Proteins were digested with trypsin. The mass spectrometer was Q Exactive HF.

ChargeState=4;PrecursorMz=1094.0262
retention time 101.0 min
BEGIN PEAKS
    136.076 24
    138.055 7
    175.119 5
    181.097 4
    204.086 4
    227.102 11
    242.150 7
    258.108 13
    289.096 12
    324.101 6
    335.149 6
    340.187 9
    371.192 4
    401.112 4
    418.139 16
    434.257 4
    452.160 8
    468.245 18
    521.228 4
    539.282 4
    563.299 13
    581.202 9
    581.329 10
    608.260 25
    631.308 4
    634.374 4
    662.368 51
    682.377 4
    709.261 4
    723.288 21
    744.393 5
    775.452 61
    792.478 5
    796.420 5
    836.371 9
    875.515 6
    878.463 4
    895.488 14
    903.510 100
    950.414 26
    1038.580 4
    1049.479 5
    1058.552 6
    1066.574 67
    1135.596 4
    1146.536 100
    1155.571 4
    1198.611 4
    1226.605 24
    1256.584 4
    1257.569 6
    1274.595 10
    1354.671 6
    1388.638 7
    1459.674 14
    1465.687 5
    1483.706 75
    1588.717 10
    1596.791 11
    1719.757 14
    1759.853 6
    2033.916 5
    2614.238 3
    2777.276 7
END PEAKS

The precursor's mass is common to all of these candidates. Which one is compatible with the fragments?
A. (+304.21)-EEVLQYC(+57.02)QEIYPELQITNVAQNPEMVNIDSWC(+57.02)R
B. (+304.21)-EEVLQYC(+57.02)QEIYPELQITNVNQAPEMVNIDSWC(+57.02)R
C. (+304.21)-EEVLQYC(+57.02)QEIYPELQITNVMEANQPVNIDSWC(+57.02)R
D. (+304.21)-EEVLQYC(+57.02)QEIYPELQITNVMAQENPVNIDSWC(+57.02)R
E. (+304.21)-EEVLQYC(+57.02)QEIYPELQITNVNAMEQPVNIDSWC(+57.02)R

Option C. b and y ions matched in the spectrum: 23 for A, 23 for B, 27 for C, 25 for D and 25 for E.

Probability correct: 99%
Annotated peaks: y1+ = 175.119, y2+ = 335.149, y3+ = 521.228, y4+ = 608.260, y5+ = 723.288, y6+ = 836.371, y7+ = 950.414, y8+ = 1049.479, y9+ = 1146.536, y10+ = 1274.595, y11+ = 1388.638, y12+ = 1459.674, y13+ = 1588.717, y14+ = 1719.757, y17+ = 2033.916, y22+ = 2614.238, b1+ = 434.257, b2+ = 563.299, b3+ = 662.368, b4+ = 775.452, b5+ = 903.510, b6+ = 1066.574, b7+ = 1226.605, b8+ = 1354.671, b9+ = 1483.706, b10+ = 1596.791, b11+ = 1759.853, y10-H2O+ = 1256.584, y10-NH3+ = 1257.569, b9-H2O+ = 1465.687, a3+ = 634.374, a5+ = 875.515, a6+ = 1038.580, a7+ = 1198.611, internal-PE = 227.102, internal-LQ = 242.150, internal-QE = 258.108, internal-C(+57.02)Q = 289.096, internal-YC(+57.02) = 324.101, internal-PEL = 340.187, internal-QEI = 371.192, internal-C(+57.02)QE = 418.139, internal-QYC(+57.02) = 452.160, internal-PELQ = 468.245, internal-PVNID = 539.282, internal-YC(+57.02)QE = 581.202, internal-PELQI = 581.329, internal-PELQIT = 682.377, imm(Y) = 136.076